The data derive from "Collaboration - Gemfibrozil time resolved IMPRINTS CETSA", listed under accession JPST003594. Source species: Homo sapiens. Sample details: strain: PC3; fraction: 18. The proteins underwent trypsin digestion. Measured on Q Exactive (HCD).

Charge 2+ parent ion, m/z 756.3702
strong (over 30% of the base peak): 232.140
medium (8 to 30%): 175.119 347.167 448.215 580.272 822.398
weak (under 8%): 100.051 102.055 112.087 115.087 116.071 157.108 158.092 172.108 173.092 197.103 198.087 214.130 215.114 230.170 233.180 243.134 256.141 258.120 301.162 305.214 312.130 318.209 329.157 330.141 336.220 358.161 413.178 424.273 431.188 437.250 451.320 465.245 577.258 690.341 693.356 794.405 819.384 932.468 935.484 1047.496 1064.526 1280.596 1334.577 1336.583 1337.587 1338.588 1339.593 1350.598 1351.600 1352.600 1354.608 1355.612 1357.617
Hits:
1) (+304.21)-C(+57.02)DLELETN(+0.98)GR - secure
Mass error: +0.0 ppm | Explained intensity: 74% | Bonds covered: 9 of 9 | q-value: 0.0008 | Protein: Protein-glutamine gamma-glutamyltransferase 2 (TGM2, P21980) | Location: 10-19 | Species: Homo sapiens | Neutral mass: 1510.726 Da | Stretches of unproven order: none
What each peak is: immonium E (102.06), immonium R-NH3 (112.09), y1-H2O (157.11), y1-NH3 (158.09), y1 (175.12), y2-H2O (214.13), y2-NH3 (215.11), y2 (232.14), int. LE (243.13), whole tag (305.21), y3-H2O (329.16), y3-NH3 (330.14), y3 (347.17), int. DLE (358.16), y4-NH3 (431.19), a1 (437.25), y4 (448.22), b1 (465.25), y5 (577.26), b2 (580.27), y6 (690.34), b3 (693.36), a4 (794.41), y7 (819.38), b4 (822.40), y8 (932.47), b5 (935.48), y9 (1047.50), b6 (1064.53), b8 (1280.60)